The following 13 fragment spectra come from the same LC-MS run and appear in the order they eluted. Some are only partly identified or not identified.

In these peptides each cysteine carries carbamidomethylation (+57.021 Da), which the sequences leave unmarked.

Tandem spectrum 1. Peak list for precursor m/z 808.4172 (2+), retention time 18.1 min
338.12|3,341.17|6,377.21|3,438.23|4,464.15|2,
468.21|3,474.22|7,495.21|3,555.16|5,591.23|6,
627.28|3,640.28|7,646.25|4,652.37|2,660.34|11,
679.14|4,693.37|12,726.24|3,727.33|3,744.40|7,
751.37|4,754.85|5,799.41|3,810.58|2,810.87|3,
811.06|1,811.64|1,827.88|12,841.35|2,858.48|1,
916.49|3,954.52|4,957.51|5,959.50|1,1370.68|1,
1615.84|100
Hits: unassigned

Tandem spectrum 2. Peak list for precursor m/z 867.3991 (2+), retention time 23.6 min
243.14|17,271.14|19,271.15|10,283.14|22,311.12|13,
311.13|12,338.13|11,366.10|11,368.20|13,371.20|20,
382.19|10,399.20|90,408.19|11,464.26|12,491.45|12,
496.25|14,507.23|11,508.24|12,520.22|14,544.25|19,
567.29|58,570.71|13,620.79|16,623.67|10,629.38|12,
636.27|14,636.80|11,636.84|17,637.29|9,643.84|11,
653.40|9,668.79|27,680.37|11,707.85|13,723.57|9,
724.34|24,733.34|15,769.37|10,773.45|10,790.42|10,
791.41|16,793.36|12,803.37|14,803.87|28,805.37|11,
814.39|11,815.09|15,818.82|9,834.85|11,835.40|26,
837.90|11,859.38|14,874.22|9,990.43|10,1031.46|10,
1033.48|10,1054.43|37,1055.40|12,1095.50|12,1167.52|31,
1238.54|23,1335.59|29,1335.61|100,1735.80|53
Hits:
#1 AGAAQPAIDM[Oxidation]GVEM[Oxidation]NAR, 0.99
Source protein: Protein-export protein SecB (secB, B8GW20) | Protein positions: 44-60
Explained peaks: a4 = 243.14 | b4 = 271.14 | a5 = 371.20 | b5 = 399.20 | b6 = 496.25 | y4 = 507.23 | b7 = 567.29 | y5 = 636.27 | b8 = 680.37 | y15++ = 803.37 | p-CH4SO++ = 835.40 | y9-CH4SO = 990.43 | y9 = 1054.43 | y10 = 1167.52 | y11 = 1238.54 | y12 = 1335.61

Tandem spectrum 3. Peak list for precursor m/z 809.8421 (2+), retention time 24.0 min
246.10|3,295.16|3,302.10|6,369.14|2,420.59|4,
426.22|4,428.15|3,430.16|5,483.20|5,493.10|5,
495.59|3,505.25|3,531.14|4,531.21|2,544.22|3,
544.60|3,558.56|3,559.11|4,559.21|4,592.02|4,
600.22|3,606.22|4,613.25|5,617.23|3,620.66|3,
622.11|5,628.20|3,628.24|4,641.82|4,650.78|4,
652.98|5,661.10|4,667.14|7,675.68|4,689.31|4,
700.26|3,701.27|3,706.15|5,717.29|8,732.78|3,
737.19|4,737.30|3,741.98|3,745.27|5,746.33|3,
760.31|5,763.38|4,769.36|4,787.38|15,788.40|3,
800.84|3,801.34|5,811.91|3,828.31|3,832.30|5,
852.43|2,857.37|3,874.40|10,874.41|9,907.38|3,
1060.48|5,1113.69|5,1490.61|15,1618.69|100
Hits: no reliable match

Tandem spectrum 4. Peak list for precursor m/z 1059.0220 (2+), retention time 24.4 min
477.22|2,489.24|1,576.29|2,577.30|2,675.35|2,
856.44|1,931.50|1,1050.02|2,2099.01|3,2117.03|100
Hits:
#1 GPNHAVVTACATGAHAIGDAAR, 0.60
Explained peaks: b5 = 477.22 | y5 = 489.24 | b6 = 576.29 | b7 = 675.35 | y18++ = 856.44 | p-H2O++ = 1050.02

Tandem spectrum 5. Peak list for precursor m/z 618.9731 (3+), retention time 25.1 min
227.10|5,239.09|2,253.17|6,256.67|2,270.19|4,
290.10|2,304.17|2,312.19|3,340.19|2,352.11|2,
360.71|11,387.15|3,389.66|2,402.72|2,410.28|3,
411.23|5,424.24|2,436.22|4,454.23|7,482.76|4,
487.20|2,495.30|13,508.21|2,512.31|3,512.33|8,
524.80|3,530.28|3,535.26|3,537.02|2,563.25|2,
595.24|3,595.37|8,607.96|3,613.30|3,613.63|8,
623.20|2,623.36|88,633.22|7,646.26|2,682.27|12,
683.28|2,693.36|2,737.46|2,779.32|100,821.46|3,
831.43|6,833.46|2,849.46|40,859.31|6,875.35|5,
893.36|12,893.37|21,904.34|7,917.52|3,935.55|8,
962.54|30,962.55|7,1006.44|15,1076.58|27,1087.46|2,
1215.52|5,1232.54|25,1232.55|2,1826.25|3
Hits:
#1 LRPAGQPELNPSSDMDK, 0.99
Source protein: Trigger factor (tig, B8GX17) | Protein positions: 84-100
Explained peaks: internal PE = 227.10 | b2-NH3 = 253.17 | b2 = 270.19 | internal SSD = 290.10 | b6++ = 312.19 | internal PEL = 340.19 | b7++ = 360.71 | internal PSSD = 387.15 | internal PELN = 454.23 | b5 = 495.30 | y4 = 508.21 | b10-NH3++ = 530.28 | y5 = 595.24 | a6 = 595.37 | p-NH3+++ = 613.30 | b6 = 623.36 | internal PSSDMD = 633.22 | y6 = 682.27 | y7 = 779.32 | a8 = 821.46 | b8 = 849.46 | y8-H2O = 875.35 | y8 = 893.37 | b9 = 962.54 | y9 = 1006.44 | b10 = 1076.58 | y11-NH3 = 1215.52 | y11 = 1232.55

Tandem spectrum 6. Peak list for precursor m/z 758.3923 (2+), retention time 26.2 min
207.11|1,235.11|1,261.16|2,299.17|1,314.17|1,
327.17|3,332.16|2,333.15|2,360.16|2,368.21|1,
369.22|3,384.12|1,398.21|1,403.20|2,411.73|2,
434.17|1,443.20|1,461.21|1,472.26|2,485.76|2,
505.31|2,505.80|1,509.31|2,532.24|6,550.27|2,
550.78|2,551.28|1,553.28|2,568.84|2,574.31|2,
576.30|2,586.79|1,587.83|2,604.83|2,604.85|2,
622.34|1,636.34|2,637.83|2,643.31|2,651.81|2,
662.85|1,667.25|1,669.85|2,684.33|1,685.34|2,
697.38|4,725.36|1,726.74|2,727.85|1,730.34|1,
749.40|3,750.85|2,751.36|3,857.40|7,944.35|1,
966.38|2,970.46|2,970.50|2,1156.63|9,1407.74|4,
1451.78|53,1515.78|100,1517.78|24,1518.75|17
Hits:
#1 LMDM[Oxidation]GVTINRPPR, 0.90
Source protein: Lactoylglutathione lyase (CCNA_01375, A0A0H3C7Y0) | Protein positions: 95-107
Explained peaks: a3 = 332.16 | b3 = 360.16 | y6-NH3++ = 368.21 | y3 = 369.22 | b4-CH4SO = 443.20 | y5-NH3 = 622.34 | y11++ = 636.34 | p-H2O++ = 749.40 | y10 = 1156.63 | p = 1515.78

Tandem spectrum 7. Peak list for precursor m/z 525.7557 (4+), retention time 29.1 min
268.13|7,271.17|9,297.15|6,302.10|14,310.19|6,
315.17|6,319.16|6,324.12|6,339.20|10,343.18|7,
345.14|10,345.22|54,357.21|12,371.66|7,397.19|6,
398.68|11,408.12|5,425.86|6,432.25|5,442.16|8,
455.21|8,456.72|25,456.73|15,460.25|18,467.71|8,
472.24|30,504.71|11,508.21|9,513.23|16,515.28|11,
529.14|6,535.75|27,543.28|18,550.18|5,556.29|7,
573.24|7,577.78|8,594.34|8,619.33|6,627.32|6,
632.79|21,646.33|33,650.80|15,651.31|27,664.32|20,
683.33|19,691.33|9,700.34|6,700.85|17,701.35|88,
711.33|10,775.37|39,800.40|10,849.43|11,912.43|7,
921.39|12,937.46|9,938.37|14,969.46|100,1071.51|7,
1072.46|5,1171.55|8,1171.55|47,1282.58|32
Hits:
#1 KIDDATGVETTGHEWDGIR, 0.99
Source protein: Cbb3-type cytochrome c oxidase subunit (ccoP, A0A0H3C806) | Protein positions: 5-23
Explained peaks: y2-NH3 = 271.17 | internal DDA = 302.10 | b3-H2O = 339.20 | internal DATG = 345.14 | y3 = 345.22 | b3 = 357.21 | b4-NH3 = 455.21 | y7++ = 456.72 | y4 = 460.25 | b4 = 472.24 | a5 = 515.28 | y9++ = 535.75 | b5 = 543.28 | y5 = 646.33 | y11++ = 650.80 | b7-H2O = 683.33 | y12-H2O++ = 691.33 | y12++ = 700.34 | b7 = 701.35 | y6 = 775.37 | b8 = 800.40 | y7 = 912.43 | y17-NH3++ = 921.39 | y8 = 969.46 | y10 = 1171.55 | y11-H2O = 1282.58

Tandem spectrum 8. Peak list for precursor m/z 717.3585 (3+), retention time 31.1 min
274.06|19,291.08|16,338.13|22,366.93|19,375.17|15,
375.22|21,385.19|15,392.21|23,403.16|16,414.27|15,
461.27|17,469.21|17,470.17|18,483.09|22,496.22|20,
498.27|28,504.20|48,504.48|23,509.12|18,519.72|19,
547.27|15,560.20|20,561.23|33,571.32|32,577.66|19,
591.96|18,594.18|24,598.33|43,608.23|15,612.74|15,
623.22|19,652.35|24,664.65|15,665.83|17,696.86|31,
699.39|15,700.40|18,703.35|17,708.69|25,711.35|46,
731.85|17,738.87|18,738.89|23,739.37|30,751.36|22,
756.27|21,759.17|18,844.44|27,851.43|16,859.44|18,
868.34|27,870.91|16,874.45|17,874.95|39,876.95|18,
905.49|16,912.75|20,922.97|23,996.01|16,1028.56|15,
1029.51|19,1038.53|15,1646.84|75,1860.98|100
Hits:
#1 CELTGIGPMVGHNVSHSNIK, 0.90
Source protein: Large ribosomal subunit protein bL28 (rpmB, B8H0R5) | Protein positions: 5-24
Explained peaks: a3 = 375.17 | internal GPMV = 385.19 | b3 = 403.16 | y4 = 461.27 | b4 = 504.20 | b5 = 561.23 | y5 = 598.33 | p-H2O+++ = 711.35 | y14++ = 738.87 | y14++ 13C = 739.37 | y17++ = 874.45 | y16 = 1646.84 | y18 = 1860.98

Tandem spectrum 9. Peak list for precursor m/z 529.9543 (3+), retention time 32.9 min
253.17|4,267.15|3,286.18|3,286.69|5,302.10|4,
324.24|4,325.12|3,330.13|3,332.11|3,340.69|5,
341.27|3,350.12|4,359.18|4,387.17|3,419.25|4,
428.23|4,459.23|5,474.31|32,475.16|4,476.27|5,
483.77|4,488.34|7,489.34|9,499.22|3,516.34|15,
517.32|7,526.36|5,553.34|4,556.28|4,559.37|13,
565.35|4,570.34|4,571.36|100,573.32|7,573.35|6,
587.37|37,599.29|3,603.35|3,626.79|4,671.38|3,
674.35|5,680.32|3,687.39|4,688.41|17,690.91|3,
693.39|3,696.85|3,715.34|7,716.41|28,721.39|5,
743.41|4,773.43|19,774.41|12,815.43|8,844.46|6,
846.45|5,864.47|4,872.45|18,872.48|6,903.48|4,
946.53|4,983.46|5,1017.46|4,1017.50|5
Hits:
#1 RIVFAEGEDPSVIR, 0.90
Source protein: NADP-dependent malic enzyme (CCNA_03663, A0A0H3CFK2) | Protein positions: 453-466
Explained peaks: b2-NH3 = 253.17 | y5++ = 286.18 | y4 = 474.31 | a4 = 488.34 | b4 = 516.34 | y5-H2O = 553.34 | b5-NH3 = 570.34 | y5 = 571.36 | b5 = 587.37 | a6 = 688.41 | b6 = 716.41 | b7 = 773.43 | y7 = 815.43 | y8 = 872.45 | y9-H2O = 983.46 | b9 = 1017.50

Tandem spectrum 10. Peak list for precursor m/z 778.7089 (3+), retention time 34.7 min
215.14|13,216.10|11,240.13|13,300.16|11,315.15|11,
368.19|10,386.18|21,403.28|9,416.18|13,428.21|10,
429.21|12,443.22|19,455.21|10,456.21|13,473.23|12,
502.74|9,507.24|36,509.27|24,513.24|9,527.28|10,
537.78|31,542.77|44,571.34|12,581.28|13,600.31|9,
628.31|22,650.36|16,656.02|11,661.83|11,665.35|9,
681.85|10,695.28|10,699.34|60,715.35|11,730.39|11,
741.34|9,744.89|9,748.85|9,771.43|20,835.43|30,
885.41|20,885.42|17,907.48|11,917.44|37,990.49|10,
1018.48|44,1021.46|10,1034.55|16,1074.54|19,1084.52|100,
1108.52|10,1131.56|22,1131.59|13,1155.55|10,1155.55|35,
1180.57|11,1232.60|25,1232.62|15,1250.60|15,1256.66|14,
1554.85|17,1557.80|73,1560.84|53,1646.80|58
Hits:
#1 RDEQVAWQAAASDAGGAVM[Oxidation]SGIK, 0.90
Source protein: Type I protein secretion ATP-binding protein RsaD (rsaD, A0A0H3C5F7) | Protein positions: 223-245
Explained peaks: internal AWQ = 386.18 | internal EQVA = 428.21 | b7++ = 443.22 | y11-NH3++ = 502.74 | b8++ = 507.24 | b9++ = 542.77 | y13-H2O++ = 581.28 | a5 = 600.31 | b5 = 628.31 | y6 = 650.36 | b6 = 699.34 | b14-H2O++ = 741.34 | y9 = 835.43 | b7 = 885.42 | b9 = 1084.52 | y12 = 1108.52 | b10 = 1155.55 | y14-H2O = 1232.60 | y14 = 1250.60

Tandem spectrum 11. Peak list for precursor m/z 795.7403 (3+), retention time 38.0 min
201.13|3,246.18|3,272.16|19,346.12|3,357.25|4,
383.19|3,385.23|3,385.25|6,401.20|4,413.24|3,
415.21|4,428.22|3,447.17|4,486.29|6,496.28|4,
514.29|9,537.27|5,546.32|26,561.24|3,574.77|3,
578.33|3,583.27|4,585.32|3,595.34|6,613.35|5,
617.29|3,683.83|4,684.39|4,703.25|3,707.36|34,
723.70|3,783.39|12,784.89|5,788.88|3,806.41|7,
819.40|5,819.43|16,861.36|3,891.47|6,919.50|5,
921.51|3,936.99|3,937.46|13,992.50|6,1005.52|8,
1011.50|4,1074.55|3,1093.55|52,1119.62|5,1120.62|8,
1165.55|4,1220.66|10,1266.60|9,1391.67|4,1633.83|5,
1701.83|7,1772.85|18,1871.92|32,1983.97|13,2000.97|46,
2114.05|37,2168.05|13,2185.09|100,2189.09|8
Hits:
#1 TVALEVAQHGITCNAICPGFVK, 0.99
Source protein: D-xylose 1-dehydrogenase (CCNA_03495, A0A0H3CDF4) | Protein positions: 173-194
Explained peaks: b2 = 201.13 | y2 = 246.18 | b3 = 272.16 | internal CNA = 346.12 | a4 = 357.25 | b4 = 385.25 | internal VALE = 413.24 | internal TCNA = 447.17 | a5 = 486.29 | b5-H2O = 496.28 | b5 = 514.29 | y10-NH3++ = 574.77 | y10++ = 583.27 | b6-H2O = 595.34 | b6 = 613.35 | b7 = 684.39 | y6 = 707.36 | b15++ = 783.39 | y8 = 891.47 | y9 = 1005.52 | b11 = 1119.62 | y10 = 1165.55 | b12 = 1220.66 | y11 = 1266.60 | y15 = 1701.83 | y16 = 1772.85 | y17 = 1871.92 | y18-NH3 = 1983.97 | y18 = 2000.97 | y19 = 2114.05 | y20-NH3 = 2168.05 | y20 = 2185.09

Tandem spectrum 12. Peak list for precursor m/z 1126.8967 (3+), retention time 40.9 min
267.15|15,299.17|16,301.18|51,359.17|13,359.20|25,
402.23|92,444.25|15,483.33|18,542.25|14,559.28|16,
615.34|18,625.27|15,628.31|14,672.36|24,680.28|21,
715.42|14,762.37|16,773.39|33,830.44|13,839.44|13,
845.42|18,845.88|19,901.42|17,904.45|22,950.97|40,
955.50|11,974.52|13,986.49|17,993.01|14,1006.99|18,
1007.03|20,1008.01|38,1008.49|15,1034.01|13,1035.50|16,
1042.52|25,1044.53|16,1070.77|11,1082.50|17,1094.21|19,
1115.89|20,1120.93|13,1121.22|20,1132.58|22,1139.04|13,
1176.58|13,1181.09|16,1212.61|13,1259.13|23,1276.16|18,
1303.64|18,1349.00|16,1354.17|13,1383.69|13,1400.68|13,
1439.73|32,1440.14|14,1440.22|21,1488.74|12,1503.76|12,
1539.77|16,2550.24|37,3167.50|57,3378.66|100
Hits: unidentified

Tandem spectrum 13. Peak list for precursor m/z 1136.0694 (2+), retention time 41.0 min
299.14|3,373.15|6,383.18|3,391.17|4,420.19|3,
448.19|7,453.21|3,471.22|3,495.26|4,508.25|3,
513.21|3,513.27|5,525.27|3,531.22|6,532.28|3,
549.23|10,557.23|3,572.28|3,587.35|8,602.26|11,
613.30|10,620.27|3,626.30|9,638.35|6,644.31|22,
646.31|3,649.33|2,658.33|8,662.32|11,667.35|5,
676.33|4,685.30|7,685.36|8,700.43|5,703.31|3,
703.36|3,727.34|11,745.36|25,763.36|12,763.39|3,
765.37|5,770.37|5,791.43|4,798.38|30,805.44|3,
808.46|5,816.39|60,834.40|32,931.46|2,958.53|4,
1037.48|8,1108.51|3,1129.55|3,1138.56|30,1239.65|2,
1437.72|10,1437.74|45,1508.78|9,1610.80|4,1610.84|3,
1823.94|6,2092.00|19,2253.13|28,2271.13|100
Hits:
#1 SASAMTLTAPGPNDEQLGEILR, 0.90
Source protein: Putative NAD(P)H nitroreductase (CCNA_02736, A0A0H3CCZ5) | Protein positions: 32-53
Explained peaks: b4-H2O = 299.14 | internal SAMT = 391.17 | a5 = 420.19 | b5 = 448.19 | b6-H2O = 531.22 | b6 = 549.23 | y5 = 587.35 | b7-H2O = 644.31 | b7 = 662.32 | y6 = 700.43 | b8-H2O = 745.36 | b8 = 763.36 | b9-H2O = 816.39 | b9 = 834.40 | b10 = 931.46 | y13 = 1437.74 | y14 = 1508.78 | y17 = 1823.94 | p = 2271.13

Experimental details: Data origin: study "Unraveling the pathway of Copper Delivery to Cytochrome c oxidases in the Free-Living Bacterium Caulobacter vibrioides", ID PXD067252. Source organism: Caulobacter vibrioides NA1000. The sample: strain: NA1000; material: whole cells. Protease used: trypsin. Mass spectrometer used: timsTOF Pro.